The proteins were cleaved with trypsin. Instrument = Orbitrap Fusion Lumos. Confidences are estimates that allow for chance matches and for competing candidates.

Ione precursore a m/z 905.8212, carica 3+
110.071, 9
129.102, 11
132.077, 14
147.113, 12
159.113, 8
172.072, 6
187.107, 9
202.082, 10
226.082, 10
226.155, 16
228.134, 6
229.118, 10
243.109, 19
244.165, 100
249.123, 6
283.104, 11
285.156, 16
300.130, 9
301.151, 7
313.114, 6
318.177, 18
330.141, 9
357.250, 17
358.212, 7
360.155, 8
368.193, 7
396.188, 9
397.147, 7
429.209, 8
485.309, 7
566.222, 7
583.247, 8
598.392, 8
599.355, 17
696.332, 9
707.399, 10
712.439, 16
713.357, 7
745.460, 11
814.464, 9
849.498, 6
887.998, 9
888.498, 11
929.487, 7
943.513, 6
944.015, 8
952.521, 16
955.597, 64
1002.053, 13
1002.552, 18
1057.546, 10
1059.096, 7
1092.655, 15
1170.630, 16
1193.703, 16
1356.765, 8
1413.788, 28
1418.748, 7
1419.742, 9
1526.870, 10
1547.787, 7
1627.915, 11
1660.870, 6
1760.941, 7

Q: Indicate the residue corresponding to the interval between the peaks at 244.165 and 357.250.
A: The gap amounts to 113.085; the matching residue is leucine or isoleucine (L/I) at residue mass 113.084.

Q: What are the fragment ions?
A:
| m/z | ion |
|---|---|
| 147.113 | y1 +K |
| 244.165 | y2 +P |
| 357.250 | y3 +L |
| 485.309 | y4 +Q |
| 598.392 | y5 +L |
| 745.460 | y6 +F |
| 955.597 | y8 +PI |
| 1092.655 | y9 +H |
| 1193.703 | y10 +T |
| 1356.765 | y11 +Y |
| 1413.788 | y12 +G |
| 707.399 | y12^2+ |
| 1526.870 | y13 +L |
| 1627.915 | y14 +T |
| 814.464 | y14^2+ |
| 887.998 | y15^2+ +F |
| 952.521 | y16^2+ +E |
| 1002.053 | y17^2+ +V |
| 187.107 | b2 +VS |
| 301.151 | b3 +N |
| 429.209 | b4 +Q |
| 713.357 | b7 +GNL |
| 129.102 | y1-H2O |
| 226.155 | y2-H2O |
| 943.513 | y16-H2O^2+ |
| 583.247 | b6-NH3 |
| 696.332 | b7-NH3 |
| 159.113 | a2 |
| 172.072 | internal GN |
| 202.082 | internal SN |
| 228.134 | internal NL |
| 229.118 | internal VE |
| 243.109 | internal NQ |
| 249.123 | internal FT |
| 285.156 | internal GNL |
| 300.130 | internal NQG |
| 330.141 | internal SNQ |
| 358.212 | internal PIF |
| 599.355 | internal PIFLQ |
| 712.439 | internal PIFLQL |
| 110.071 | H immonium |
| 888.498 | y15^2+ M+1 |
| 944.015 | y16-H2O^2+ M+1 |
| 1002.552 | y17^2+ M+1 |

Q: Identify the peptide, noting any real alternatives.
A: VSNQGNLVEFTLGYTHPIFLQLPK - secure, 99%

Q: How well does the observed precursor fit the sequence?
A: Theoretical m/z 905.8217; mass error -0.5 ppm.